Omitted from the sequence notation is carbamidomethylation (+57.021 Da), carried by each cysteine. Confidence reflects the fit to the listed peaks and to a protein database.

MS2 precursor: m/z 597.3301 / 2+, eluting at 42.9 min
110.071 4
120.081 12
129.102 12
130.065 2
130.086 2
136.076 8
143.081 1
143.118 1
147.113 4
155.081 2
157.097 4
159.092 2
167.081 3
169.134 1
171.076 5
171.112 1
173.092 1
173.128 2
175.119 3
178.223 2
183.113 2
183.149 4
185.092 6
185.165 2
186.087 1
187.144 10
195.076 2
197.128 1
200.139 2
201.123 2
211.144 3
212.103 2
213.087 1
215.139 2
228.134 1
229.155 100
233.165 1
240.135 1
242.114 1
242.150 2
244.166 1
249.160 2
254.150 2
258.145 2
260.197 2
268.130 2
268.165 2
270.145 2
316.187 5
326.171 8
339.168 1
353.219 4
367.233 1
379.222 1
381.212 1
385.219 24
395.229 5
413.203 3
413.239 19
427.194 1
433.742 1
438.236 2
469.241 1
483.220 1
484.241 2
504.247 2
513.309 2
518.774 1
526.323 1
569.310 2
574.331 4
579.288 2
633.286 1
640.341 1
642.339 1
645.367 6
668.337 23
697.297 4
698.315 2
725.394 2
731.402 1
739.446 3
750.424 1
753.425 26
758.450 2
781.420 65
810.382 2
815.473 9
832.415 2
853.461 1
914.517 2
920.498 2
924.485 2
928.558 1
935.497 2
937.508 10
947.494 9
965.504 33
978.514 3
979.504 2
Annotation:
m/z 229.155: y2+
m/z 316.187: y3+
m/z 413.239: y4+
m/z 526.323: y5+
m/z 385.219: b3+
m/z 668.337: b6+
m/z 781.420: b7+
m/z 965.504: b9+
m/z 211.144: y2-H2O+
m/z 395.229: y4-H2O+
m/z 579.288: b5-H2O+
m/z 947.494: b9-H2O+
m/z 640.341: a6+
m/z 753.425: a7+
m/z 937.508: a9+
m/z 157.097: PS-CO internal
m/z 167.081: PS-H2O internal
m/z 185.092: PS internal
m/z 213.087: DP internal
m/z 326.171: LDP internal
Putative peptide: RLDPDAIPSPI
Reliability: near certain, 99%
Monoisotopic mass: 1192.6452 Da | Error: +0.4 ppm | Bond coverage: 5 of 10 | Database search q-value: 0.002 | Species: Homo sapiens | Observed mass: 1192.646 Da

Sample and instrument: Organism: Homo sapiens. Peptides were produced with trypsin as the protease. For these measurements the instrument was Orbitrap Fusion Lumos and fragmentation was done by HCD.